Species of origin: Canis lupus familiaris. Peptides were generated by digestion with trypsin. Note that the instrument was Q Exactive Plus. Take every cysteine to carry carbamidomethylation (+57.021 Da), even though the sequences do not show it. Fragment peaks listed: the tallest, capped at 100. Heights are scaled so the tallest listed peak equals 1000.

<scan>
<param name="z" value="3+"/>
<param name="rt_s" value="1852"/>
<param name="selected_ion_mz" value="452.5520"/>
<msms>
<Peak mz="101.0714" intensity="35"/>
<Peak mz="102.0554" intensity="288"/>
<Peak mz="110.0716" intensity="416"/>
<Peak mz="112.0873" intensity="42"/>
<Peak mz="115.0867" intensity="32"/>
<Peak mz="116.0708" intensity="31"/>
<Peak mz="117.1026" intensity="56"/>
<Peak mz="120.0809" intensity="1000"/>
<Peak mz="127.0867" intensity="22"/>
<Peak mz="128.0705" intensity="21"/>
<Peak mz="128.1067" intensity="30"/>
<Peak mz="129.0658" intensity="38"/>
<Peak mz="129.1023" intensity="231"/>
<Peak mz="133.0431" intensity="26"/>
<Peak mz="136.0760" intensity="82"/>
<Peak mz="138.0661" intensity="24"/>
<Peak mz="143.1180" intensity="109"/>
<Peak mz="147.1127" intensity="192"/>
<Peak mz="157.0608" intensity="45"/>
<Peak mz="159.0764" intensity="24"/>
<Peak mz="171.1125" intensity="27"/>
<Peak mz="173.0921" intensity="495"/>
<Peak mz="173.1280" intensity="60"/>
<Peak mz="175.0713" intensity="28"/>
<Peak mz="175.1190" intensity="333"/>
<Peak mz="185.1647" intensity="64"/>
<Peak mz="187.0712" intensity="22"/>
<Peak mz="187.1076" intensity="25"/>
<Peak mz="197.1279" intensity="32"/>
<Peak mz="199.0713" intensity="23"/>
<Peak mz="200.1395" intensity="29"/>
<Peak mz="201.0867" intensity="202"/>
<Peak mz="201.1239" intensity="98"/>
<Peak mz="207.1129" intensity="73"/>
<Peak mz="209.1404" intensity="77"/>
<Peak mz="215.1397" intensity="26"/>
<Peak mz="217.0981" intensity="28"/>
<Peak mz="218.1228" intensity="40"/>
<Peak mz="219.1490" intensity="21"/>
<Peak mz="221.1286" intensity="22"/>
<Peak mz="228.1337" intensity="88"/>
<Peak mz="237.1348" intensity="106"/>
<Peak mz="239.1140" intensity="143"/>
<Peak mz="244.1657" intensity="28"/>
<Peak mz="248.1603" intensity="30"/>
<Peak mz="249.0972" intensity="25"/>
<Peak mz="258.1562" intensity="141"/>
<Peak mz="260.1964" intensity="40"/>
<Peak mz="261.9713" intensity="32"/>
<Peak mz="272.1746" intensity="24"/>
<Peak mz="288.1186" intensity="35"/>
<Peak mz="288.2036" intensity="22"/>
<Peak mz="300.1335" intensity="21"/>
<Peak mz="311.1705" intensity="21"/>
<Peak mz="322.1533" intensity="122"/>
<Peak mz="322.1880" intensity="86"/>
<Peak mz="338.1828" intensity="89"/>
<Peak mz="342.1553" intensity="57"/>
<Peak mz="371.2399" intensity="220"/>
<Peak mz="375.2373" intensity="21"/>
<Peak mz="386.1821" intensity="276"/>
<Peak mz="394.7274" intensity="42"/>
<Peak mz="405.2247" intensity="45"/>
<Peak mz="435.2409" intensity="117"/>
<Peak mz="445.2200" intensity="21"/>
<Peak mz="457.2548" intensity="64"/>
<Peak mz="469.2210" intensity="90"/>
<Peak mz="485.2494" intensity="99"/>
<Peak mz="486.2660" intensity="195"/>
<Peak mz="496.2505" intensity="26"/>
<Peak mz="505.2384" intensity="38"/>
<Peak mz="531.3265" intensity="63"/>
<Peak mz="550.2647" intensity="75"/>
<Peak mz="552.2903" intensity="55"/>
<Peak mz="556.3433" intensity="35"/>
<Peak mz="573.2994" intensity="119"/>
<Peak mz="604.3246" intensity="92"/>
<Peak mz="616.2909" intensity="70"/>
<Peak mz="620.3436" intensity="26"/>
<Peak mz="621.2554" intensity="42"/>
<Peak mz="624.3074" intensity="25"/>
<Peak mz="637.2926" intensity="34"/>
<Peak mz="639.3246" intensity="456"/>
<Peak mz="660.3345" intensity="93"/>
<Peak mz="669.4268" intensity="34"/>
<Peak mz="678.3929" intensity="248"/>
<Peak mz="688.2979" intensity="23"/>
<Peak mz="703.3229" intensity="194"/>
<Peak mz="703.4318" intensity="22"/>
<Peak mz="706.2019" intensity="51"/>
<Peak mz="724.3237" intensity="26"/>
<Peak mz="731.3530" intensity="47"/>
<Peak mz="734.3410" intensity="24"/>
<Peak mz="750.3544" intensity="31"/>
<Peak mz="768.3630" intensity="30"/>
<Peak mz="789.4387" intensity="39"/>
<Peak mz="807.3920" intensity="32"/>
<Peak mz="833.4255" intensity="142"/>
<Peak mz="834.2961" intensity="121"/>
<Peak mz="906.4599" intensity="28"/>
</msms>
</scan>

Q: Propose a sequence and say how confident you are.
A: FTHVFSSDLM[Oxidation]R (prob. 0.99)

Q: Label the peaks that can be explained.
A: 110.0716 H immonium, 112.0873 R-NH3 immonium, 120.0809 F immonium, 175.1190 y1, 218.1228 y3++, 221.1286 a2, 258.1562 y2-CH4SO, 322.1533 y2, 338.1828 int THV, 371.2399 y3-CH4SO, 386.1821 b3, 435.2409 y3, 457.2548 a4, 485.2494 b4, 486.2660 y4-CH4SO, 550.2647 y4, 573.2994 y5-CH4SO, 637.2926 y5, 660.3345 y6-CH4SO, 724.3237 y6
Apparently also in the isolation window: AESFM[Oxidation]FR (2+), giving 201.0867 b2, 288.1186 b3, 322.1880 y2, 469.2210 y3, 616.2909 y4, 703.3229 y5